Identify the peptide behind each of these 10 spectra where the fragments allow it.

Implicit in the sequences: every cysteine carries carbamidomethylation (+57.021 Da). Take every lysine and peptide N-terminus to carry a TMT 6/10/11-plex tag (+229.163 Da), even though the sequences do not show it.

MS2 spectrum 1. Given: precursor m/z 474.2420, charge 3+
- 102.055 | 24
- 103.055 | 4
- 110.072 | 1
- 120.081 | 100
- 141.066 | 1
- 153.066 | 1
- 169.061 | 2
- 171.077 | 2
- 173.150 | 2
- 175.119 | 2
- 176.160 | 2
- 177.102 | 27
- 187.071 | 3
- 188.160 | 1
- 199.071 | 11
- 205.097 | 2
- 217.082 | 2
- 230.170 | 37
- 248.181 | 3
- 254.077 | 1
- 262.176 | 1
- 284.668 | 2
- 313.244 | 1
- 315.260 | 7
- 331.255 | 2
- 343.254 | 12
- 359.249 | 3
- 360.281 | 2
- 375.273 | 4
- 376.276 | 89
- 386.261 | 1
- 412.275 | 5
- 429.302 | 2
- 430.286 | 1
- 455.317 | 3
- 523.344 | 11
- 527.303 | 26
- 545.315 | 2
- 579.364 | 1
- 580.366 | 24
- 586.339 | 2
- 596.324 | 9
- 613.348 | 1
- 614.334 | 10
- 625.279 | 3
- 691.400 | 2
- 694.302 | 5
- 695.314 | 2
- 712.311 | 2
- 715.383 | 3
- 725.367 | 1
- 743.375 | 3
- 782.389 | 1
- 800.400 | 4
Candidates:
1. IS(ph)DSEGFK (confidence 70%)
2. ISDS(ph)EGFK (confidence 30%)
Marked peaks (best match): 102.06: imm(E), 120.08: imm(F), 169.06: int. EG-18, 177.10: int. GF-28, 187.07: int. EG, 199.07: int. SE-18, 205.10: int. GF, 217.08: int. SE, 230.17: cleaved tag, 262.18: y2^2, 315.26: a1, 343.25: b1, 359.25: y1-17, 376.28: y1, 412.28: b2-98, 523.34: y2, 527.30: b3-98, 580.37: y3, 614.33: b4-98, 625.28: b3, 691.40: y4-18, 694.30: b4-18, 695.31: b4-18 iso1, 712.31: b4, 743.38: b5-98, 800.40: b6-98

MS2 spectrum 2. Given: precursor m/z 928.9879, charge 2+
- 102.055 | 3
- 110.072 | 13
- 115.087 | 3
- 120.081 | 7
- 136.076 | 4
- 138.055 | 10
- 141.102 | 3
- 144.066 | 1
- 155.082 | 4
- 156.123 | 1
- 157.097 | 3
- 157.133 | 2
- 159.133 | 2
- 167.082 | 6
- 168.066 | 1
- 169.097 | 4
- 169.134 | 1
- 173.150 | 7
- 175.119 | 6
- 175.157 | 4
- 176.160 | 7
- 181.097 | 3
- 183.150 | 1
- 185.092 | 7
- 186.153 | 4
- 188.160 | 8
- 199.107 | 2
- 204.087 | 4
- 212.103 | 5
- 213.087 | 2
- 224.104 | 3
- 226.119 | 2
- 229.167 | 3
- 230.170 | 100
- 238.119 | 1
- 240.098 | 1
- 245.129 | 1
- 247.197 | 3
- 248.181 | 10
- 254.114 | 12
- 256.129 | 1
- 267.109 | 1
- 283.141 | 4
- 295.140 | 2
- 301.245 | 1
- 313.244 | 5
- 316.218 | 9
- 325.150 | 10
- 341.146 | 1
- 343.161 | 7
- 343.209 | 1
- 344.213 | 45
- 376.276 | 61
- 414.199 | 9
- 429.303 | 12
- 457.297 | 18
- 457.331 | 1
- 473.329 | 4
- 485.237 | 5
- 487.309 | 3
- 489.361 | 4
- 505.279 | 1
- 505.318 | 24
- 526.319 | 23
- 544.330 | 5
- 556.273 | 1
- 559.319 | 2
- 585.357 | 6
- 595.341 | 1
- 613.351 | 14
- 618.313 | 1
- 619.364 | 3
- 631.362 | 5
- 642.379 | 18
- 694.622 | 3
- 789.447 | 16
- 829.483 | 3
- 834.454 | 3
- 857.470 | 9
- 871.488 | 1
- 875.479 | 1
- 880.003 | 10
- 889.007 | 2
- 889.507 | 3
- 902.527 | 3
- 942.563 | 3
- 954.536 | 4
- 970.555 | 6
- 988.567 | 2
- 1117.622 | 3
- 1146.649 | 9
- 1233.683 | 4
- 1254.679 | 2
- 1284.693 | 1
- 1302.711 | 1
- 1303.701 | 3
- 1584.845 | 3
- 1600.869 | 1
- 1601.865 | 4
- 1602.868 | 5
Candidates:
1. NLSS(ph)PFIFHEK (confidence 70%)
2. NLS(ph)SPFIFHEK (confidence 30%)
Marked peaks (best match): 102.06: imm(E), 110.07: imm(H), 120.08: imm(F), 230.17: cleaved tag, 245.13: int. PF, 267.11: int. HE, 316.22: a1, 344.21: b1, 376.28: y1, 429.30: a2, 457.30: b2, 487.31: y2-18, 505.28: int. PFIF, 505.32: y2, 526.32: b3-18, 544.33: b3, 613.35: b4-98, 642.38: y3, 789.45: y4, 857.47: b6-98, 880.00: p-98^2, 902.53: y5, 970.56: b7-98, 1117.62: b8-98, 1146.65: y7, 1254.68: b9-98, 1302.71: y9-98

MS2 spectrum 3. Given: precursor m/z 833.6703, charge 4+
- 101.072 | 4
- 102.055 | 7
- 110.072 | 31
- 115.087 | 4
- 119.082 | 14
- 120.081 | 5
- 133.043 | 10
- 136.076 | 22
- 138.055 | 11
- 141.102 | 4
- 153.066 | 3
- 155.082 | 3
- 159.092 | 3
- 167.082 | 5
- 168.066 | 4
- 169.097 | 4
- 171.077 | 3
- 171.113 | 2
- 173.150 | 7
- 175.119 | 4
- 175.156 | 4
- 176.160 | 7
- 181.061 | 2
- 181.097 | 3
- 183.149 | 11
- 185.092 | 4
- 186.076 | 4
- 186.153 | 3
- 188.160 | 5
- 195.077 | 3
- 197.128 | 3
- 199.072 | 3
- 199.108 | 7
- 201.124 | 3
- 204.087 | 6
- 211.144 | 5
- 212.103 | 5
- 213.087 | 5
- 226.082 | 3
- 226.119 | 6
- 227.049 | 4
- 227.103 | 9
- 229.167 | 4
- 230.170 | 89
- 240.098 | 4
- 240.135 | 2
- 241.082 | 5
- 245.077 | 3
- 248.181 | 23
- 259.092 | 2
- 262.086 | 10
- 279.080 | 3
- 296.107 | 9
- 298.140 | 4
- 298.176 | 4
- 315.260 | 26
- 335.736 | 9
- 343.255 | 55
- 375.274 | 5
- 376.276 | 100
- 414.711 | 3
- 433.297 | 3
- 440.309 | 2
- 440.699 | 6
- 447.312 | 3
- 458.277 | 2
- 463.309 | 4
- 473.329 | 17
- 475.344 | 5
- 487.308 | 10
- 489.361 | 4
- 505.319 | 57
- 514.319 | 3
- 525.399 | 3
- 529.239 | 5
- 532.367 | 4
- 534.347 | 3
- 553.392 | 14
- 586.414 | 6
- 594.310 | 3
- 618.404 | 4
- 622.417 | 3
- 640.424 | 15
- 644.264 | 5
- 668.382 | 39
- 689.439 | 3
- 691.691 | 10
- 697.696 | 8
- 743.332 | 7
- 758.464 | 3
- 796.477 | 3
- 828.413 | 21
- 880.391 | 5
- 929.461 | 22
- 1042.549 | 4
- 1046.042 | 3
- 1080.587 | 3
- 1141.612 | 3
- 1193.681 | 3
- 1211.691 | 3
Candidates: no peptide assigned

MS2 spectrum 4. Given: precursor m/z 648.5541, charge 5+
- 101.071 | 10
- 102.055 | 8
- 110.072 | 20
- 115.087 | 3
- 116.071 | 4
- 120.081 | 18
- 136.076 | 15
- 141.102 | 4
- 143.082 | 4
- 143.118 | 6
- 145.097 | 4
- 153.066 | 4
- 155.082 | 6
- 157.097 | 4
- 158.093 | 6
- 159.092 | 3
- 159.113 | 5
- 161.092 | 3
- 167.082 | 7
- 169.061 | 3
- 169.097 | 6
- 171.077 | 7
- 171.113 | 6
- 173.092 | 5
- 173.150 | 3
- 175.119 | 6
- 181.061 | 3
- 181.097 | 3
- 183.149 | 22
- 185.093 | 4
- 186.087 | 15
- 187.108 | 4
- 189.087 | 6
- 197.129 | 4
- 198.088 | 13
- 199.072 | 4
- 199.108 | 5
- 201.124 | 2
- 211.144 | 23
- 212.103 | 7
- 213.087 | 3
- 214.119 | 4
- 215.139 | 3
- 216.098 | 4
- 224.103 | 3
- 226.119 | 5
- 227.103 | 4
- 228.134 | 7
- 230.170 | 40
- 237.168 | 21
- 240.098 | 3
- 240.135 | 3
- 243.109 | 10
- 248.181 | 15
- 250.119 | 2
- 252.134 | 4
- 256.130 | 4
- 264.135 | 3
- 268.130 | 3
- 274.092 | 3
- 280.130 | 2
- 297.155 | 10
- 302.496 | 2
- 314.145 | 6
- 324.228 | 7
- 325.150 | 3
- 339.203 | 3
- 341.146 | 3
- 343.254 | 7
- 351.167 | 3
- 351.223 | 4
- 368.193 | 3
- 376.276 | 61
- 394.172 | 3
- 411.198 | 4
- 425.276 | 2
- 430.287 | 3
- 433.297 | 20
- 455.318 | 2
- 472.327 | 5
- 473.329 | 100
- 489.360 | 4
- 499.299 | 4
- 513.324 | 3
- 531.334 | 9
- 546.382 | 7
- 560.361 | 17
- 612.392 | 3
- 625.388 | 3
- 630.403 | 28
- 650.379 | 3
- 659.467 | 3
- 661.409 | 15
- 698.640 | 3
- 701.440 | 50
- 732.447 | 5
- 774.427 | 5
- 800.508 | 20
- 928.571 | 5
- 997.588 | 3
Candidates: unassigned

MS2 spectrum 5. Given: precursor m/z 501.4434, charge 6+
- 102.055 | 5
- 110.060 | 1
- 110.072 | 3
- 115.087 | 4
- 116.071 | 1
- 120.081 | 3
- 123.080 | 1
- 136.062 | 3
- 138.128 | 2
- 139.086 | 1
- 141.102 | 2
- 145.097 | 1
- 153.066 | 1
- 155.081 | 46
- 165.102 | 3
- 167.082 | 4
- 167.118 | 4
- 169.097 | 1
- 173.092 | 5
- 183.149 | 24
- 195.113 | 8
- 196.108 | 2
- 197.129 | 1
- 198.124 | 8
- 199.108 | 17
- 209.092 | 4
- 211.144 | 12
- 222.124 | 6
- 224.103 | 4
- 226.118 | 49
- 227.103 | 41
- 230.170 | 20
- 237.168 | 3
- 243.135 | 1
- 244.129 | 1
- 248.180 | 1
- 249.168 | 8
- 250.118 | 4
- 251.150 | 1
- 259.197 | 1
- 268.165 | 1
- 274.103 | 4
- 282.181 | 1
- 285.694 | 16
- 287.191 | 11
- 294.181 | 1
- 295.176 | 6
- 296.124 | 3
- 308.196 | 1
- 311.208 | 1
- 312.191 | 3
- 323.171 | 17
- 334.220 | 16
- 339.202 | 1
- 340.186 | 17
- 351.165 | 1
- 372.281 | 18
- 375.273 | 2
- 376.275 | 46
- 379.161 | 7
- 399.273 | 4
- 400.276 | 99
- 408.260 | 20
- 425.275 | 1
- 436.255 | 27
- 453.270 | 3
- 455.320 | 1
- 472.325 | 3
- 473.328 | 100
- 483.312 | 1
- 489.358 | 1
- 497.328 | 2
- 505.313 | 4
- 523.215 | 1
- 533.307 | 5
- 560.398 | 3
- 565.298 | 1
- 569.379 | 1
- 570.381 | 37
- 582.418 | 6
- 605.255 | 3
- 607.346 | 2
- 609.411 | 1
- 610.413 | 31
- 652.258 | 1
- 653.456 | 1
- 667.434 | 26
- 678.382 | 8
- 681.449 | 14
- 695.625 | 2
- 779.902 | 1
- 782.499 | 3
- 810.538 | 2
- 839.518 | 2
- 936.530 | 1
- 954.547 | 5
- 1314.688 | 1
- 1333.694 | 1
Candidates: unassigned

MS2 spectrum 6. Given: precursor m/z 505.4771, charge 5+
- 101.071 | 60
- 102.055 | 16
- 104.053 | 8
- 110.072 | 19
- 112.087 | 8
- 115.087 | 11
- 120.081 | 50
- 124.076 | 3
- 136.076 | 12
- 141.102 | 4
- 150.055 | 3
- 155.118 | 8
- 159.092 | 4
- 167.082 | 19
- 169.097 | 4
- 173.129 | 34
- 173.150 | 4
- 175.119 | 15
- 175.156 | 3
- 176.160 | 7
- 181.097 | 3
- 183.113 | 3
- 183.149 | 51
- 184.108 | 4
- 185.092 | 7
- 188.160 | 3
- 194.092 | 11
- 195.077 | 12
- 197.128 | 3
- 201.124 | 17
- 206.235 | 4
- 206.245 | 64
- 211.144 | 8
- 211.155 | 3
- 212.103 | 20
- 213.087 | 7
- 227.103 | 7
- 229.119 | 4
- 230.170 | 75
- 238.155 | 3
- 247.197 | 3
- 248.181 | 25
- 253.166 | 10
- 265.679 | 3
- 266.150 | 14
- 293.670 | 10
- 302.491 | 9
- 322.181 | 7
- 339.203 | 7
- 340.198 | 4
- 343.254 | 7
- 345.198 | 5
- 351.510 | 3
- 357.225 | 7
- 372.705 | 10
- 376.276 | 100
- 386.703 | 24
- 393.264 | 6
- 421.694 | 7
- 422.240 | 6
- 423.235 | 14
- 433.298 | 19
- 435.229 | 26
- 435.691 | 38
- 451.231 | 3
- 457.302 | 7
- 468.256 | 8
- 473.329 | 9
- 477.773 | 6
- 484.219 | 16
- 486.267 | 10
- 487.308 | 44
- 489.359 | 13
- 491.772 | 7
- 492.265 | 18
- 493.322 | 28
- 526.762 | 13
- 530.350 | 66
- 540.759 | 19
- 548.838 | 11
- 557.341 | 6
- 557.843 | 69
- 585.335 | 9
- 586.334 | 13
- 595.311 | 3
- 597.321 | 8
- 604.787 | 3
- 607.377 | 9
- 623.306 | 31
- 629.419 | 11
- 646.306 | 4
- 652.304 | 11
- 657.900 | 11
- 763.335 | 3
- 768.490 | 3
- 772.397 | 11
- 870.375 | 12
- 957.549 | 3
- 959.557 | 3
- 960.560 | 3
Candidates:
1. RMS(ph)GEPIQTVESIRVPGK with an M+1 precursor (confidence 99%)
Marked peaks: 101.07: imm(Q), 102.06: imm(E), 104.05: imm(M), 112.09: imm(R-17), 230.17: cleaved tag, 265.68: y3^2, 293.67: b3-98^2, 322.18: b4-98^2, 339.20: int. PIQ, 357.23: int. SIR, 376.28: y1, 386.70: b5-98^2, 393.26: y5^2, 433.30: y2, 435.23: b6-98^2, 435.69: b5^2, 484.22: b6^2, 486.27: int. ESIR, 491.77: b7-98^2, 492.27: b7-98^2 iso1, 493.32: y7^2, 530.35: y3, 540.76: b7^2, 548.84: y8-18^2, 557.84: y8^2, 586.33: b3-98, 604.79: b8^2, 607.38: y9^2, 629.42: y4, 646.31: b9-18^2, 657.90: y10^2, 768.49: y5-17, 772.40: b5-98, 870.38: b5

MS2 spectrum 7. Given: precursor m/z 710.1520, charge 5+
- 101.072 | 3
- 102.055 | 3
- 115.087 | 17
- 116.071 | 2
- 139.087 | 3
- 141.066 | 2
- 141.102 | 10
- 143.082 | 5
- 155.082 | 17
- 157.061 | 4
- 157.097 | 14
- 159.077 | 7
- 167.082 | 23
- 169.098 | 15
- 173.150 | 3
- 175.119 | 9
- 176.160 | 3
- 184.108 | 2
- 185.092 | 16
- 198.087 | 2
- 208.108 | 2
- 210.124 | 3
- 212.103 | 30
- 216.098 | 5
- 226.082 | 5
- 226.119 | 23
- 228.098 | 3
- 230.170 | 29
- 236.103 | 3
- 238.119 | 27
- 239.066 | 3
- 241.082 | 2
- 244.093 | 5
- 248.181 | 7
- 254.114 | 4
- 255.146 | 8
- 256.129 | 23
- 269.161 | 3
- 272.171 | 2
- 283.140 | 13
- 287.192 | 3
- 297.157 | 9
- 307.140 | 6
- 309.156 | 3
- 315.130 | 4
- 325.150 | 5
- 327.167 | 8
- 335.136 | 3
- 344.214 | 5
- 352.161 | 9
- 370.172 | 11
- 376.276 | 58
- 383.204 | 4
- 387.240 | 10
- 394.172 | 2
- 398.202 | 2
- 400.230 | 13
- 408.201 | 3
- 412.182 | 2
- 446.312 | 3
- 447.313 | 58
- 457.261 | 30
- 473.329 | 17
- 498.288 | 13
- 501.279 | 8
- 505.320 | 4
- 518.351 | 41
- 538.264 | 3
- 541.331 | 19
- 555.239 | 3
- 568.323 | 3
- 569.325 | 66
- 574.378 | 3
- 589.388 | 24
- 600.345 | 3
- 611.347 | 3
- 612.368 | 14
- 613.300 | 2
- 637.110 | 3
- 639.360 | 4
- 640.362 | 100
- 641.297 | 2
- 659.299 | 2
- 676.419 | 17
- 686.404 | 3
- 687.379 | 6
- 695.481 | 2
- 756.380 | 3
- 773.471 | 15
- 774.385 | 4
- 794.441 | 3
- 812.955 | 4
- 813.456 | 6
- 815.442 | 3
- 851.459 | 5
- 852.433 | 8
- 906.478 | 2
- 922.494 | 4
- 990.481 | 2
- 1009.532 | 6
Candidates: unidentified

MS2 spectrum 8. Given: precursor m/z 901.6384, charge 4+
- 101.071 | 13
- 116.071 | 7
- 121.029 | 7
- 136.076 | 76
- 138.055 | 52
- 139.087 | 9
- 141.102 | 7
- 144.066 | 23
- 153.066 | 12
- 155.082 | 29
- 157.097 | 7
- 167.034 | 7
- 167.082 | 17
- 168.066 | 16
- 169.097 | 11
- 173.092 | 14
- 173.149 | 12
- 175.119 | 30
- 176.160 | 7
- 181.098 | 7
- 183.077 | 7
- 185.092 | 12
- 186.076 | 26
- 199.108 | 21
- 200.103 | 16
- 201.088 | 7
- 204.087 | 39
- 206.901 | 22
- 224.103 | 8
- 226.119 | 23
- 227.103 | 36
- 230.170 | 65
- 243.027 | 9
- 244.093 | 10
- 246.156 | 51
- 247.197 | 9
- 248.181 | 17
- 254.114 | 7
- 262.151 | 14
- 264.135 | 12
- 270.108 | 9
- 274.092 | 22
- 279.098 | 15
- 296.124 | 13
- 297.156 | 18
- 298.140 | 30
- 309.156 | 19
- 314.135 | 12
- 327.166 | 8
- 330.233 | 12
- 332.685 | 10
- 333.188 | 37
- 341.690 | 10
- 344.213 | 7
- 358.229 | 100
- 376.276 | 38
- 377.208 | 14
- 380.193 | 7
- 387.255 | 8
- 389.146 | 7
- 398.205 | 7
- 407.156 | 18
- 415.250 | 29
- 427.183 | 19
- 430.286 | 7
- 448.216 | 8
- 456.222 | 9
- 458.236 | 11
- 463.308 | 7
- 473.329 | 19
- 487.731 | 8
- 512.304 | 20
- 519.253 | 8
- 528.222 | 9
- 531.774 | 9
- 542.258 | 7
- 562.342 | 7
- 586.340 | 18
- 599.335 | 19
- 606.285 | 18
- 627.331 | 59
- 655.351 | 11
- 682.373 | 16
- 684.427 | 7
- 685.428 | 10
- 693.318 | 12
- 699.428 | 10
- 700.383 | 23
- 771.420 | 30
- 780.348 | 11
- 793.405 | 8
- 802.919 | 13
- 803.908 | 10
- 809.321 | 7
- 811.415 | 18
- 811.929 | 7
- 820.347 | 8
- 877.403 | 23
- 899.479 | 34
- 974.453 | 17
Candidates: no peptide assigned

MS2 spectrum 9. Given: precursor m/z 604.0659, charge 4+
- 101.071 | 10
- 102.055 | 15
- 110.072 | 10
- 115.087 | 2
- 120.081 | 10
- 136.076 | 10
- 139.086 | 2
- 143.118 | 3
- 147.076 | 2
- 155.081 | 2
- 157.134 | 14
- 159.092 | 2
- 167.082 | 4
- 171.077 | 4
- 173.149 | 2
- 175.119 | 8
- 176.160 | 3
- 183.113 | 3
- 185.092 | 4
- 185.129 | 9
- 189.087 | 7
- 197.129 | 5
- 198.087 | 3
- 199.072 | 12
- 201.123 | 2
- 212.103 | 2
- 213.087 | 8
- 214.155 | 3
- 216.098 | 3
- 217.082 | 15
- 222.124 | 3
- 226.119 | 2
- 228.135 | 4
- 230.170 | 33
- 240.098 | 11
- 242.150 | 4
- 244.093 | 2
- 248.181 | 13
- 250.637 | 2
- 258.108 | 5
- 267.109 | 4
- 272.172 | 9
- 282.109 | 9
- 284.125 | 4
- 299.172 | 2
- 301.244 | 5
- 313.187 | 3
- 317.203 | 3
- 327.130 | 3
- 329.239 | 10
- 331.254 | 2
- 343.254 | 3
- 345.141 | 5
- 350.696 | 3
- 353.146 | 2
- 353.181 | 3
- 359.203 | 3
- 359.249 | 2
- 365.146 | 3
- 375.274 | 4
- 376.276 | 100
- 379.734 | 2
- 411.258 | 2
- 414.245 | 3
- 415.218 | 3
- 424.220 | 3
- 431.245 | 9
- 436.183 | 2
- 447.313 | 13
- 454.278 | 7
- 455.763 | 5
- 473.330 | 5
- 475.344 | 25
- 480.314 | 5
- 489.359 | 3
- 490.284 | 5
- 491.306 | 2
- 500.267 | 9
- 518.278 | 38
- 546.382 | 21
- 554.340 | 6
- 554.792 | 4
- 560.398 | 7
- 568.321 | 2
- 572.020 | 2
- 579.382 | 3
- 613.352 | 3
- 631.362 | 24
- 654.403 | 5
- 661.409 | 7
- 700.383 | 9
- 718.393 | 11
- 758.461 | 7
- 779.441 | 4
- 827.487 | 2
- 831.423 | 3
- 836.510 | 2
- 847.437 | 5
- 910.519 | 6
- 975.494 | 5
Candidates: unassigned

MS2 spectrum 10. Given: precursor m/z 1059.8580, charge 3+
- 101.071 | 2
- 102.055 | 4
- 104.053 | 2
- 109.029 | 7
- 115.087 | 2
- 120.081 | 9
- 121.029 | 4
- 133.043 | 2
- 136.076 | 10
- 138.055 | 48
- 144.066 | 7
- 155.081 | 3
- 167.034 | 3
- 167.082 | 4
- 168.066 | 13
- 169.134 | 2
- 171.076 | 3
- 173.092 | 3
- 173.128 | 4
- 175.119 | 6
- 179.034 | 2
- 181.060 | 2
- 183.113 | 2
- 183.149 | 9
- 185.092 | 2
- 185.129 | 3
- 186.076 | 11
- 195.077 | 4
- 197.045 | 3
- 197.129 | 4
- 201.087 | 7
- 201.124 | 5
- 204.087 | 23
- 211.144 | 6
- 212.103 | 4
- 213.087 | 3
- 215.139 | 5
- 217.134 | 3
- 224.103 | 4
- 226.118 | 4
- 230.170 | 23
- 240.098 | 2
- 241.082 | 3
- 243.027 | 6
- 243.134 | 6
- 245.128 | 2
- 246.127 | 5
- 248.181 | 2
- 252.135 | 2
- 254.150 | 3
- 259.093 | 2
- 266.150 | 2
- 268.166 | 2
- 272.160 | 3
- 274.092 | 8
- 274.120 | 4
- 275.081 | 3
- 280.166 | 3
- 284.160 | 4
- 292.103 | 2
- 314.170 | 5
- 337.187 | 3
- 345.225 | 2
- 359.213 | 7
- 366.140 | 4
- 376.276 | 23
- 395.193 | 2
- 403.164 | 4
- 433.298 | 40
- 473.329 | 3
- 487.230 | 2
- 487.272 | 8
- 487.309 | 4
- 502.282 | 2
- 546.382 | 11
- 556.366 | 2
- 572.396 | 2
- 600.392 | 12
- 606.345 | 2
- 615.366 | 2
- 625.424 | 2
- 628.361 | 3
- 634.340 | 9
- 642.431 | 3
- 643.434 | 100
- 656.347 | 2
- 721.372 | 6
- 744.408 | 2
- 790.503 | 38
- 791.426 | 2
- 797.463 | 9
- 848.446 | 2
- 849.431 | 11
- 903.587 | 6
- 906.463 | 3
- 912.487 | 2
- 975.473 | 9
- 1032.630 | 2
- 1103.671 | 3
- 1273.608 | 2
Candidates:
1. EQFSQGS(ph)PSNCLETSLAEIFPLGK (confidence 85%)
2. EQFSQGSPSNCLETS(ph)LAEIFPLGK (confidence 5%)
Marked peaks (best match): 101.07: imm(Q), 102.06: imm(E), 120.08: imm(F), 133.04: imm(C(cam)), 167.08: int. PS-18, 173.09: int. AE-28, 173.13: int. SL-28, 183.11: int. SL-18, 183.15: int. PL-28, 185.09: int. PS, 185.13: int. LA, 201.09: int. AE, 201.12: int. SL, 211.14: int. PL, 215.14: int. LE-28, 217.13: int. FP-28, 230.17: cleaved tag, 243.13: int. LE, 245.13: int. FP, 246.13: int. CL-28, 254.15: int. SLA-18, 268.17: int. PLG, 272.16: int. SLA, 274.12: int. CL, 275.08: int. NC, 314.17: int. LAE, 359.21: b1, 376.28: y1, 403.16: int. CLE, 433.30: y2, 487.27: b2, 546.38: y3, 606.35: a3, 625.42: y4-18, 634.34: b3, 643.43: y4, 721.37: b4, 790.50: y5, 849.43: b5, 903.59: y6, 975.47: b7-98, 1032.63: y7, 1103.67: y8, 1273.61: b10-98

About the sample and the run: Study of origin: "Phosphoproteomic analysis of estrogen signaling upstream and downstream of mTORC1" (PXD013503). Sample from Homo sapiens. The peptides were measured on Q Exactive.